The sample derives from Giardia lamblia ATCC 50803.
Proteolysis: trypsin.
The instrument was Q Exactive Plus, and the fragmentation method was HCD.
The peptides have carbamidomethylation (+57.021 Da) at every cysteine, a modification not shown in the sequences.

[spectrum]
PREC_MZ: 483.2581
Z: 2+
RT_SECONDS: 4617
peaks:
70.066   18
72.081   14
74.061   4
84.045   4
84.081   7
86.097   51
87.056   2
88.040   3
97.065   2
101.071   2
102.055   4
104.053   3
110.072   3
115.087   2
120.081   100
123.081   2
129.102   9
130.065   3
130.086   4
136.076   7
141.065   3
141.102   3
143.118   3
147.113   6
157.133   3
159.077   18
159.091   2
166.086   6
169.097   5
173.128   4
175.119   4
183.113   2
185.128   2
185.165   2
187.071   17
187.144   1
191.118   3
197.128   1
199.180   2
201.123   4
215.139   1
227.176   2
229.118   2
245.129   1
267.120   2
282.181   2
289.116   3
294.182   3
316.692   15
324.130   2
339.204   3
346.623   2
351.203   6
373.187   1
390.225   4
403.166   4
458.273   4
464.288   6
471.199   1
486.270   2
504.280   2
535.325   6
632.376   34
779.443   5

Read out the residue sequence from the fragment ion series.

Since the precursor at m/z 483.2581 has charge 2+, its neutral mass is 964.502 Da.

Reading the y ions from the C-terminus, with water plus a proton (19.018) as the start:
y1 147.113: +128.095 = K
y2 294.182: +147.069 = F
y3 351.203: +57.021 = G
y4 464.288: +113.085 = L/I
y5 535.325: +71.037 = A
y6 632.376: +97.051 = P
y7 779.443: +147.067 = F
Remainder from the last y ion to MH+: 186.07 = maybe W, or A + D, or E + G; order not shown

The steps fix <186.07>FPALGFK, where a mass stands for residues that they leave open. L stands for leucine or isoleucine, which have the same mass.

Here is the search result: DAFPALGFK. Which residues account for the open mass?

DA weighs 186.064, for the gap of 186.07.
Its calculated mass is 964.502 Da, and the precursor gives 964.502.

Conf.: 99%
Fragment matches: 70.066 imm P | 84.081 imm K-NH3 | 86.097 imm L/I | 88.040 a1 | 120.081 imm F | 129.102 y1-H2O | 130.086 y1-NH3 | 141.102 PA-CO internal | 147.113 y1 | 157.133 AL-CO internal | 159.077 a2 | 169.097 PA internal | 185.128 AL internal | 187.071 b2 | 245.129 FP internal | 282.181 PAL internal | 294.182 y2 | 316.692 y6^2+ | 339.204 PALG internal | 351.203 y3 | 390.225 y7^2+ | 464.288 y4 | 486.270 PALGF internal | 535.325 y5 | 632.376 y6 | 779.443 y7